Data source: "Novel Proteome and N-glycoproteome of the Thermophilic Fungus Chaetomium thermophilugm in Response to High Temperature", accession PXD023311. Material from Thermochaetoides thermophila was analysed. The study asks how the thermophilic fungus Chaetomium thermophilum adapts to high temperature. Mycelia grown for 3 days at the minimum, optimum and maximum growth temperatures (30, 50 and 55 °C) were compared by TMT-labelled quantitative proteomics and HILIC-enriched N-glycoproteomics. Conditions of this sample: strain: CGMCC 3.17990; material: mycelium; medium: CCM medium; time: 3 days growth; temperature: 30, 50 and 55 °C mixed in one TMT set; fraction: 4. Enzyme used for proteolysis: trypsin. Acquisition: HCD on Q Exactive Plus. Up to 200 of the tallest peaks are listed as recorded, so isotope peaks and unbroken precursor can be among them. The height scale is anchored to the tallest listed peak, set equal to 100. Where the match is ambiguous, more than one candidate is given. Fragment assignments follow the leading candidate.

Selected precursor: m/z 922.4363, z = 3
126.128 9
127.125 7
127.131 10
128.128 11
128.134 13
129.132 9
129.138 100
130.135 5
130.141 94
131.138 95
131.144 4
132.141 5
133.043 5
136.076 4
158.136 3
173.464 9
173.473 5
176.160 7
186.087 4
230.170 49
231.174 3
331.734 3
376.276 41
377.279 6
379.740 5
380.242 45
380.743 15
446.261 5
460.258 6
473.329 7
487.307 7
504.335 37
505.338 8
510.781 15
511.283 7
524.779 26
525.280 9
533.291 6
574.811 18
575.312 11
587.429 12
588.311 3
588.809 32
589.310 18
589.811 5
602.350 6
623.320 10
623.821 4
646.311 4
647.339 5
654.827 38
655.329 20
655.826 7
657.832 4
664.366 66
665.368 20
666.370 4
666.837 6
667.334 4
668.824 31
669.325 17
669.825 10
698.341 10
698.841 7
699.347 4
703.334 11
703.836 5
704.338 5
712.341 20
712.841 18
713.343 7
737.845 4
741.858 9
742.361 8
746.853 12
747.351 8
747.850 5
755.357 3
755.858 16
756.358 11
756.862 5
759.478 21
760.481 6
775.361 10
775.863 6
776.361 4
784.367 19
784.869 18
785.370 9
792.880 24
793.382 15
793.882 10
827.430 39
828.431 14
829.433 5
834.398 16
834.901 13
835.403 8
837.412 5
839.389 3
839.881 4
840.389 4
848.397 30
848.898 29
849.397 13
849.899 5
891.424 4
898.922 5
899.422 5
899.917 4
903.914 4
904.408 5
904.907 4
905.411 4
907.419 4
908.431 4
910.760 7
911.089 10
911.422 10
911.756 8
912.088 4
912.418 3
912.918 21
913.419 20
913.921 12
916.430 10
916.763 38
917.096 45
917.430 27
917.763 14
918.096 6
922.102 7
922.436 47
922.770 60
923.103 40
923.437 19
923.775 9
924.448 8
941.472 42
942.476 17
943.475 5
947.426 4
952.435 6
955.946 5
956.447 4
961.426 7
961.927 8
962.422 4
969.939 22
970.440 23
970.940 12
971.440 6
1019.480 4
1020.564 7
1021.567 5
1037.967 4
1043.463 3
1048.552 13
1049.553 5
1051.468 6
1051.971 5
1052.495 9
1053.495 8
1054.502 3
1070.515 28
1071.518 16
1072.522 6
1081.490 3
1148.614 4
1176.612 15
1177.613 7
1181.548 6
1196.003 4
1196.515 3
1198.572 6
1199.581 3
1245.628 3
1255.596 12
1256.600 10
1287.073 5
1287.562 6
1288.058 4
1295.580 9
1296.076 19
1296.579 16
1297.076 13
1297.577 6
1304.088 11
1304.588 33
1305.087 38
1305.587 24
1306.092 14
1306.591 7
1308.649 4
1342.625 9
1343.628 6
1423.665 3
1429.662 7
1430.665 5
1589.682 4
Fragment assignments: 376.276 y_1, 504.335 y_2, 664.366 y_3, 827.430 y_4, 941.472 y_5, 1070.515 y_6, 1198.572 y_7, 1255.596 y_8, 1342.625 y_9, 1429.662 y_10, 1589.682 y_11, 587.429 b_1, 759.478 b_3, 380.242 b_3^2, 460.258 b_4^2, 1048.552 b_5, 524.779 b_5^2, 1176.612 b_6, 588.809 b_6^2, 668.824 b_7^2, 1423.665 b_8, 712.341 b_8^2, 755.858 b_9^2, 784.367 b_10^2, 848.397 b_11^2, 912.918 b_12^2, 969.939 b_13^2, 1051.468 b_14^2, 487.307 y_2-NH3, 647.339 y_3-NH3, 1052.495 y_6-H2O, 1181.548 y_7-NH3, 703.334 b_8-H2O^2, 746.853 b_9-H2O^2, 775.361 b_10-H2O^2, 839.389 b_11-H2O^2, 903.914 b_12-H2O^2, 904.408 b_12-NH3^2, 961.426 b_13-NH3^2, 1148.614 a_6, 916.430 p-H2O^3, 916.763 p-NH3^3, 922.436 p^3, 186.087 int(GQ), 133.043 immonium C(cam), 136.076 immonium Y, 230.170 intact tag, 126.128 tag reporter, 127.125 tag reporter, 127.131 tag reporter, 128.128 tag reporter, 128.134 tag reporter, 129.132 tag reporter, 129.138 tag reporter, 130.135 tag reporter, 130.141 tag reporter, 131.138 tag reporter, 131.144 tag reporter, 132.141 tag reporter isotope, 231.174 intact tag isotope, 377.279 y_1 isotope, 380.743 b_3^2 isotope, 505.338 y_2 isotope, 525.280 b_5^2 isotope, 589.310 b_6^2 isotope, 589.811 b_6^2 2nd isotope, 665.368 y_3 isotope, 666.370 y_3 2nd isotope, 669.325 b_7^2 isotope, 669.825 b_7^2 2nd isotope, 703.836 b_8-H2O^2 isotope, 704.338 b_8-H2O^2 2nd isotope, 712.841 b_8^2 isotope, 713.343 b_8^2 2nd isotope, 747.351 b_9-H2O^2 isotope, 747.850 b_9-H2O^2 2nd isotope, 756.358 b_9^2 isotope, 756.862 b_9^2 2nd isotope, 760.481 b_3 isotope, 775.863 b_10-H2O^2 isotope, 776.361 b_10-H2O^2 2nd isotope, 784.869 b_10^2 isotope, 785.370 b_10^2 2nd isotope, 828.431 y_4 isotope, 829.433 y_4 2nd isotope, 848.898 b_11^2 isotope, 849.397 b_11^2 2nd isotope, 849.899 b_11^2 3rd isotope, 904.907 b_12-NH3^2 isotope, 905.411 b_12-NH3^2 2nd isotope, 913.419 b_12^2 isotope, 913.921 b_12^2 2nd isotope, 917.096 p-NH3^3 isotope, 917.430 p-NH3^3 2nd isotope, 917.763 p-NH3^3 3rd isotope, 922.770 p^3 isotope, 923.103 p^3 2nd isotope, 923.437 p^3 3rd isotope, 942.476 y_5 isotope, 943.475 y_5 2nd isotope, 961.927 b_13-NH3^2 isotope, 962.422 b_13-NH3^2 2nd isotope, 970.440 b_13^2 isotope, 970.940 b_13^2 2nd isotope, 971.440 b_13^2 3rd isotope, 1049.553 b_5 isotope, 1051.971 b_14^2 isotope, 1053.495 y_6-H2O isotope, 1054.502 y_6-H2O 2nd isotope, 1071.518 y_6 isotope, 1072.522 y_6 2nd isotope, 1177.613 b_6 isotope, 1199.581 y_7 isotope, 1256.600 y_8 isotope, 1343.628 y_9 isotope, 1430.665 y_10 isotope
Interpretation: (+229.16)-K(+229.16)GDC(+57.02)EQC(+57.02)SSGQENYC(+57.02)QK(+229.16)
Match probability: 0.99
Modifications: a TMT 6/10/11-plex tag on the N-terminus, a TMT 6/10/11-plex tag on K1, carbamidomethylation on C4, carbamidomethylation on C7, carbamidomethylation on C15 and a TMT 6/10/11-plex tag on K17; Matched intensity: 73%; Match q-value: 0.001; From protein: alcohol dehydrogenase (NADP(+)) (CTHT_0000590, G0RYU3); Protein positions: 106-122; Organism: Chaetomium thermophilum